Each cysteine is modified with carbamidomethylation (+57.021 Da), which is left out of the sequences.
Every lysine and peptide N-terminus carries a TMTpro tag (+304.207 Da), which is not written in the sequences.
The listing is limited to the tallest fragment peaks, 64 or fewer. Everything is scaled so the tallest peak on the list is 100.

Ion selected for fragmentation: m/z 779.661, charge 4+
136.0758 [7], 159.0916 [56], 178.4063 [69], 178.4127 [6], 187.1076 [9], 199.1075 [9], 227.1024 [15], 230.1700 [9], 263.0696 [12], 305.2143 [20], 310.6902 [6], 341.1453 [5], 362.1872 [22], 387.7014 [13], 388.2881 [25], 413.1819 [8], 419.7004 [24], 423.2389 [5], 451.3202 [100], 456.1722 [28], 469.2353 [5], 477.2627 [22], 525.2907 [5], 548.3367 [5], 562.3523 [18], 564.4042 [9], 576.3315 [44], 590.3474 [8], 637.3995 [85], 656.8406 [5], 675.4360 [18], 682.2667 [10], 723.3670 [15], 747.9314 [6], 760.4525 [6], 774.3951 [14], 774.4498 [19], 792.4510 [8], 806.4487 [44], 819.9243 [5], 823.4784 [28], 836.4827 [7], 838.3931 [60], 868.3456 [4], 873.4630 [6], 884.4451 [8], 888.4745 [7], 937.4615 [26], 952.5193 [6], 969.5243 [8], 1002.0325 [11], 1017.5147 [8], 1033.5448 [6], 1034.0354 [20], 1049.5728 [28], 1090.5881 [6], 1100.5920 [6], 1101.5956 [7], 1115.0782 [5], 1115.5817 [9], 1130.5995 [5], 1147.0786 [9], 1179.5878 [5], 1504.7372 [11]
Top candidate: GDVM[Oxidation]DVIEKPENDPEWWK - 0.99
Chemical formula: C122[13C]21H218N26[15N]6O42S | Monoisotopic mass: 3114.6154 Da | Bond coverage: 13 of 17 | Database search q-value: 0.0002 | Source protein: SH2/SH3 adapter protein NCK1 (NCK1, P16333) | Position in protein: 214-231 | Organism: Homo sapiens | Observed mass: 3114.615 Da | Order taken from the database: G1-D2, P10-D13
Peak assignments:
136.0758 [7] "?", 159.0916 [56] "immonium W", 178.4063 [69] "?", 178.4127 [6] "?", 187.1076 [9] "?", 199.1075 [9] "internal PE-CO", 227.1024 [15] "internal PE", 230.1700 [9] "?", 263.0696 [12] "internal M[Oxidation]D", 305.2143 [20] "whole tag", 310.6902 [6] "y2-NH3²⁺", 341.1453 [5] "internal PEN", 362.1872 [22] "?", 387.7014 [13] "?", 388.2881 [25] "?", 413.1819 [8] "internal PEW", 419.7004 [24] "?", 423.2389 [5] "?", 451.3202 [100] "y1", 456.1722 [28] "internal PEND", 469.2353 [5] "?", 477.2627 [22] "b2", 525.2907 [5] "y5²⁺", 548.3367 [5] "a3", 562.3523 [18] "internal EK", 564.4042 [9] "?", 576.3315 [44] "b3", 590.3474 [8] "?", 637.3995 [85] "y2", 656.8406 [5] "?", 675.4360 [18] "internal IEK", 682.2667 [10] "internal PENDPE", 723.3670 [15] "b4", 747.9314 [6] "?", 760.4525 [6] "?", 774.3951 [14] "b5-CH4SO", 774.4498 [19] "?", 792.4510 [8] "?", 806.4487 [44] "b9²⁺", 819.9243 [5] "?", 823.4784 [28] "y3", 836.4827 [7] "?", 838.3931 [60] "b5", 868.3456 [4] "?", 873.4630 [6] "b6-CH4SO", 884.4451 [8] "?", 888.4745 [7] "?", 937.4615 [26] "b6", 952.5193 [6] "y4", 969.5243 [8] "?", 1002.0325 [11] "?", 1017.5147 [8] "?", 1033.5448 [6] "y11²⁺", 1034.0354 [20] "b13²⁺", 1049.5728 [28] "y5", 1090.5881 [6] "?", 1100.5920 [6] "?", 1101.5956 [7] "?", 1115.0782 [5] "?", 1115.5817 [9] "?", 1130.5995 [5] "?", 1147.0786 [9] "b15²⁺", 1179.5878 [5] "b8", 1504.7372 [11] "y9"

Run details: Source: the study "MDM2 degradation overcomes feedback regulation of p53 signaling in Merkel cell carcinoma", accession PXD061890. Sample: Homo sapiens. The protease used was trypsin. Fragmentation was carried out by HCD, with Orbitrap Fusion Lumos as the instrument.